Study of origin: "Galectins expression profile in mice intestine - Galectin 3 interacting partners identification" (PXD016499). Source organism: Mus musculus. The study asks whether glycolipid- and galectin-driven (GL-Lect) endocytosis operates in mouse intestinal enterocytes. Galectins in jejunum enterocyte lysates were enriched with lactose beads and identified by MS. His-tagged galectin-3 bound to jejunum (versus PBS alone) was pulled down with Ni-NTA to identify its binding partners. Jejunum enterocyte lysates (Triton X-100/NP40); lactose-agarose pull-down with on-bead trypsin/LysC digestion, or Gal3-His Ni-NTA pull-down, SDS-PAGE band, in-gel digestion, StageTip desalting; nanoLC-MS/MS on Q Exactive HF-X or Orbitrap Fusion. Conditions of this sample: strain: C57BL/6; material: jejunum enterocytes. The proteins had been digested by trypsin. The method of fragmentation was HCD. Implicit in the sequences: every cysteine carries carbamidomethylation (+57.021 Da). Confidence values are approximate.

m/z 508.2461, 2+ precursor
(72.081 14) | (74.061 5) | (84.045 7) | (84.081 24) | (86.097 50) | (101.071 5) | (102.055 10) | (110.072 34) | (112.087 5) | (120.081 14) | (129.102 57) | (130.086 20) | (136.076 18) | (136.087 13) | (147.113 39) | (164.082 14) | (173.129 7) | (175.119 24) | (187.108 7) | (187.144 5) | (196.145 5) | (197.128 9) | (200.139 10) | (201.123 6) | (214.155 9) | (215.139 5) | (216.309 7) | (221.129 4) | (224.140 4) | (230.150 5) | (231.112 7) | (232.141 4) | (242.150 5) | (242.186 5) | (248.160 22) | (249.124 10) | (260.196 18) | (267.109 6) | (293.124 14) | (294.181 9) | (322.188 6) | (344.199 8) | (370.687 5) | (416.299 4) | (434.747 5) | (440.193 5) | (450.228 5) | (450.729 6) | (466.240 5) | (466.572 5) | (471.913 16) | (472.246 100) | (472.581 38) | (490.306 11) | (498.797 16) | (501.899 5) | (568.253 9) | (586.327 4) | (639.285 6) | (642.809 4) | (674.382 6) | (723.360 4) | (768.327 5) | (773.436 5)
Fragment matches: 147.113 y1 +K | 248.160 y2 +T | 723.360 y6 | 164.082 b1 +(+26)-H | 293.124 b2 +E | 440.193 b3 +F | 568.253 b4 +Q | 639.285 b5 +A | 768.327 b6 +E | 129.102 y1-H2O | 130.086 y1-NH3 | 230.150 y2-H2O | 136.087 a1 | 74.061 Imm-T | 84.045 Imm-E-H2O | 84.081 Imm-K-NH3 | 101.071 Imm-Q | 102.055 Imm-E | 110.072 Imm-H | 120.081 Imm-F
Leading candidate: (+26)-HEFQAETK
Estimated confidence: highly likely
Modified residues: an acetaldehyde adduct on the N-terminus
Calculated monoisotopic mass: 1014.4771 Da
Precursor error: +0.6 ppm
Explained intensity: 38%
Bonds covered: 7 of 7
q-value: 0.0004
Organism: Mus musculus
Stretches of unproven order: none